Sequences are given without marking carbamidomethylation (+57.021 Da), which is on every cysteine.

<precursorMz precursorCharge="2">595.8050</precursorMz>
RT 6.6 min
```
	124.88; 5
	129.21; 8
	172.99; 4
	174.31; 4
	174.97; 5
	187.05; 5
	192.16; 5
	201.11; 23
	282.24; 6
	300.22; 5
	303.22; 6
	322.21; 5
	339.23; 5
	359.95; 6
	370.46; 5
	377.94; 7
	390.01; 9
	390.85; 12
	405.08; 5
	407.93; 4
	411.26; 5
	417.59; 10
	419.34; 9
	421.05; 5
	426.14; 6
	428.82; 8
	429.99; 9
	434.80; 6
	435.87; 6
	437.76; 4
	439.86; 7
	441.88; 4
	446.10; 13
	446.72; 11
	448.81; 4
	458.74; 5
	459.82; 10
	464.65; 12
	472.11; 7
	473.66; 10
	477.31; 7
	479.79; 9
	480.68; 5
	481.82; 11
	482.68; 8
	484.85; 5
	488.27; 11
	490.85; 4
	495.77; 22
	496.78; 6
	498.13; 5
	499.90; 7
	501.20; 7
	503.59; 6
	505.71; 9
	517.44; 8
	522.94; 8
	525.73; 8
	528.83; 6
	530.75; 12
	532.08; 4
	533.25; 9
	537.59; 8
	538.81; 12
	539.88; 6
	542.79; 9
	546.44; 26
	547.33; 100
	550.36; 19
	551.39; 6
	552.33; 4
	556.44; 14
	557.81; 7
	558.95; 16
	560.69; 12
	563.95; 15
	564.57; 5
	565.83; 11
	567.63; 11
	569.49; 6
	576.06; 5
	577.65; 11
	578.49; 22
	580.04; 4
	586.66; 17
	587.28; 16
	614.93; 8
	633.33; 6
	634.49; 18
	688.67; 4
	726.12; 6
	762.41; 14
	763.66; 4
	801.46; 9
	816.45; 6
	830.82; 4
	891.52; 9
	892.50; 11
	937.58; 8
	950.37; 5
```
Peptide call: VTVEKEDSQR
Confidence in the match: near certain
Monoisotopic mass: 1189.5939 Da
Error: +1.3 ppm
Matched intensity: 17%
Neutral mass: 1189.595 Da
Residues the ladder does not order: E6-D7, Q9-R10
Peaks accounted for: 201.11 [b2], 282.24 [b3-H2O], 300.22 [b3], 303.22 [y2], 390.01 [y3], 411.26 [b4-H2O], 488.27 [y4-NH3], 495.77 [y8(2+)], 546.44 [y9(2+)], 634.49 [y5], 762.41 [y6], 801.46 [b7], 891.52 [y7]

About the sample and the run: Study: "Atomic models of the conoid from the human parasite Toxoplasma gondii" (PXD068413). Sample species: Toxoplasma gondii. The protease here was trypsin. Measurements were performed with Orbitrap Eclipse as the instrument. Expect fragment mass errors of up to 0.5 m/z.